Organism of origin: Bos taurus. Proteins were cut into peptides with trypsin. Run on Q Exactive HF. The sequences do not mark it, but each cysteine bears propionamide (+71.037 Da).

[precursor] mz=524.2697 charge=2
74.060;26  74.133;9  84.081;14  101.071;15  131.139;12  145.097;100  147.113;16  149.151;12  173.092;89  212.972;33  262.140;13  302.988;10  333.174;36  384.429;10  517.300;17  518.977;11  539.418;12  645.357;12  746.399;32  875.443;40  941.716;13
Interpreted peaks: 147.113 y1; 262.140 y2; 333.174 y3; 517.300 y5; 645.357 y6; 746.399 y7; 875.443 y8; 173.092 b2; 74.060 a1; 145.097 a2; 84.081 immonium K-NH3; 101.071 immonium Q
Possible sequences:
1) TAETQAIADK - confident, 99%
Modifications: none
Calculated monoisotopic mass: 1046.5244 Da
Precursor error: +0.4 ppm
Matched intensity: 77%
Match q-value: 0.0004
Peptide ends: one end was not made by the enzyme
Residues whose order the peaks leave open: T1-A2, A6-I7